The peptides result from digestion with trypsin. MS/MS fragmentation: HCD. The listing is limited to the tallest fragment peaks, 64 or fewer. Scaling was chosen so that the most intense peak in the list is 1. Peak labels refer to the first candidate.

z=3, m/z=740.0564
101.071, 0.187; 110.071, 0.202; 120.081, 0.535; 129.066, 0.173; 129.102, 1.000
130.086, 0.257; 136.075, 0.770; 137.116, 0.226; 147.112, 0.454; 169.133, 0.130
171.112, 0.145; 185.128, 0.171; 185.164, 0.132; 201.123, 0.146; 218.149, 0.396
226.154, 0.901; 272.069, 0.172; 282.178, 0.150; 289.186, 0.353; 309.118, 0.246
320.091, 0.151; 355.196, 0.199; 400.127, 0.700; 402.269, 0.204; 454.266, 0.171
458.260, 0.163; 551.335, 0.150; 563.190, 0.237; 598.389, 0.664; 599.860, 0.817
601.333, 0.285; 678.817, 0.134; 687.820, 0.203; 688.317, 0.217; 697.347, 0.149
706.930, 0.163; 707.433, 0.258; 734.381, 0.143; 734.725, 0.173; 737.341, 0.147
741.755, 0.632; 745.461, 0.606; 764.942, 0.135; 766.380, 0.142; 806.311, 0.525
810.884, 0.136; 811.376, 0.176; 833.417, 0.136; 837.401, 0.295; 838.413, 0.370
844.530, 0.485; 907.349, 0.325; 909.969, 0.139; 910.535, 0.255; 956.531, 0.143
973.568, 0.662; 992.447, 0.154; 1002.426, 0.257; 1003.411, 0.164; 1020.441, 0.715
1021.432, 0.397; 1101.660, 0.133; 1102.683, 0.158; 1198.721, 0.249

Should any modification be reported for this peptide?
Yes; cyclisation to pyroglutamate on the N-terminus and carbamidomethylation on C2.

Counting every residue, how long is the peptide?
19 residues.

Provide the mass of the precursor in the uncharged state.
Result 2217.147 Da; calc: (m/z − 1.00728) × 3.

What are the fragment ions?
147.112 = y(1), 218.149 = y(2), 289.186 = y(3), 402.269 = y(4), 598.389 = y(6), 745.461 = y(7), 844.530 = y(8), 973.568 = y(9), 1101.660 = y(10), 551.335 = y(10) 2+, 1198.721 = y(11), 599.860 = y(11) 2+, 706.930 = y(13) 2+, 272.069 = b(2), 400.127 = b(3), 563.190 = b(4), 806.311 = b(6), 1020.441 = b(8), 687.820 = b(11) 2+, 810.884 = b(13) 2+, 129.102 = y(1)-H2O, 130.086 = y(1)-NH3, 201.123 = y(2)-NH3, 1002.426 = b(8)-H2O, 1003.411 = b(8)-NH3, 678.817 = b(11)-H2O 2+, 992.447 = a(8), 734.381 = precursor-NH3 3+, 185.128 = int(LA), 226.154 = int(PK), 355.196 = int(PKE), 454.266 = int(PKEV), 458.260 = int(KDTL), 601.333 = int(PKEVF), 101.071 = Imm-Q, 120.081 = Imm-F, 136.075 = Imm-Y, 688.317 = b(11) 2+ M+1, 707.433 = y(13) 2+ M+1

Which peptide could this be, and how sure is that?
(-17.03)-QC(+57.02)QYKDTLPKEVFPVLAAK
Reliability: confident, 99%
Also possible: n/a

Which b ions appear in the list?
b2, b3, b4, b6, b8, b11 and b13.

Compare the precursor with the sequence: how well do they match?
The calculated m/z is 740.0574, so the error is -1.4 ppm.